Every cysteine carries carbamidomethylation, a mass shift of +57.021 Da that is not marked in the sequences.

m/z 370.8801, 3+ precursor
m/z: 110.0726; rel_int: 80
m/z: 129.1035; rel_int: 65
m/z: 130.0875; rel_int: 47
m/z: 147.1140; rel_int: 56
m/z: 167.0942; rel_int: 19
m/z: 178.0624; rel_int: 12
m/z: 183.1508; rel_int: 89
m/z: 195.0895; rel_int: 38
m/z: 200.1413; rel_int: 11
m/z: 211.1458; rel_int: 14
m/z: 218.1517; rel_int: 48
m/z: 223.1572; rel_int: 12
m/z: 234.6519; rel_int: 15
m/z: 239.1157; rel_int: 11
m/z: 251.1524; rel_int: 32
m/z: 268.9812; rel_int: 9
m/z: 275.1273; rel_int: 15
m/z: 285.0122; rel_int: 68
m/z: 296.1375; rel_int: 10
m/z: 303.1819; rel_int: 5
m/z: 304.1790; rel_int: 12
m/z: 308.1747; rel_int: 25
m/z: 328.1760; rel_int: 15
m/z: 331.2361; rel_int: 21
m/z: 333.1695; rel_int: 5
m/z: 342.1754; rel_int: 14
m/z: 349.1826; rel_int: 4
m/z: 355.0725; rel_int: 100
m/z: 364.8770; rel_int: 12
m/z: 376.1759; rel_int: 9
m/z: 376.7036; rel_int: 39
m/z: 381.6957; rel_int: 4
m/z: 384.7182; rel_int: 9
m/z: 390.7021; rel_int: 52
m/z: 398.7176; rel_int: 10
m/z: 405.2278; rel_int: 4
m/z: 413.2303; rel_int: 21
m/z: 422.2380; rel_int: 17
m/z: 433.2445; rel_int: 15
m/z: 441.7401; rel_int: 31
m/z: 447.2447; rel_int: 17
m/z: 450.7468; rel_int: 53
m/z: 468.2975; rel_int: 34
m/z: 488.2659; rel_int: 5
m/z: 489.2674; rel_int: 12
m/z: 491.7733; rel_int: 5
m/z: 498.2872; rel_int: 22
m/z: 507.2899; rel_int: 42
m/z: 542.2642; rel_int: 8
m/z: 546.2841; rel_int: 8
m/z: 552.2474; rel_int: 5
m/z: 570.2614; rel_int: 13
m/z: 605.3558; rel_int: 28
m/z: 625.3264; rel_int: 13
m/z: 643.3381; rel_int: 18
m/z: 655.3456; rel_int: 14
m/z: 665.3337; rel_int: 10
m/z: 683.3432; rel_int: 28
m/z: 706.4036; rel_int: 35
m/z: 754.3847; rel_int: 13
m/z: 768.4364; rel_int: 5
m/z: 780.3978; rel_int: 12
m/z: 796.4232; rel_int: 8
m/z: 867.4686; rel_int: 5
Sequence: PLGHTHHLAK [99%]
Modified residues: none
Calculated mass: 1109.6094 Da
Error: +8.1 ppm
Intensity explained: 70%
Bonds covered: 9 of 9
Measured neutral mass: 1109.618 Da
Peaks accounted for: immonium H (110.0726) | y1-H2O (129.1035) | y1-NH3 (130.0875) | y1 (147.1140) | internal GH-CO (167.0942) | a2 (183.1508) | internal GH (195.0895) | y2-H2O (200.1413) | b2 (211.1458) | y2 (218.1517) | internal HL-CO (223.1572) | y4++ (234.6519) | internal HT (239.1157) | internal HL (251.1524) | internal HH (275.1273) | internal GHT (296.1375) | y5++ (303.1819) | internal LGH (308.1747) | y3 (331.2361) | precursor-H2O+++ (364.8770) | internal HTH (376.1759) | b7-H2O++ (381.6957) | b7++ (390.7021) | b4 (405.2278) | y7-H2O++ (413.2303) | y7++ (422.2380) | y8-H2O++ (441.7401) | b8++ (447.2447) | y8++ (450.7468) | y4 (468.2975) | b5-H2O (488.2659) | y9-H2O++ (498.2872) | y9++ (507.2899) | y5 (605.3558) | b6-H2O (625.3264) | b6 (643.3381) | y6 (706.4036) | b7 (780.3978)

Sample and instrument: The analysed material came from Homo sapiens. How were the ions fragmented? By HCD.